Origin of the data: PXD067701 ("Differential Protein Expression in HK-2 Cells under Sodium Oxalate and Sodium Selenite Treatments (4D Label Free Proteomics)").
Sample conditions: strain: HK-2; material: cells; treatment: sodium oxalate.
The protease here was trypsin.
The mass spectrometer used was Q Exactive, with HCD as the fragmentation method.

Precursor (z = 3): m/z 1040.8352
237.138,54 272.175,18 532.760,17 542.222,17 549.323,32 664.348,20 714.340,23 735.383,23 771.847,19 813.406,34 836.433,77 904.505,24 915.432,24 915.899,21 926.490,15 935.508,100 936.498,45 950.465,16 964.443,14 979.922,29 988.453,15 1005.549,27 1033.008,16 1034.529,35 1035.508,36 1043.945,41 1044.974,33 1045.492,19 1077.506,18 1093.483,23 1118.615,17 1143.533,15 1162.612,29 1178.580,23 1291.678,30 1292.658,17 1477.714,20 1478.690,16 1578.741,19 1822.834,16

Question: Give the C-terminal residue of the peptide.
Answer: The residue is arginine (R).

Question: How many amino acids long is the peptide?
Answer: Length: 27 residues.

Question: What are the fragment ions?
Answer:
549.323	y4
664.348	y5
735.383	y6
836.433	y7
935.508	y8
1162.612	y10
1291.678	y11
1477.714	y13
1822.834	y16
237.138	b2
714.340	b6
813.406	b7
950.465	b8
532.760	b9++
771.847	b13++
979.922	b17++
1043.945	b18++
1093.483	b19++
1077.506	y19-NH3++

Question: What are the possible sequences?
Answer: {"HVC(cam)LGFVHNFSEDTGEEQVVTADFINR": 0.99}

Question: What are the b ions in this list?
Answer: b2, b6, b7, b8, b9, b13, b17, b18 and b19.

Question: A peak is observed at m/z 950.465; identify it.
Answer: You are looking at b8 at m/z 950.465, which corresponds to the first 8 residues (HVCLGFVH), charge 1+.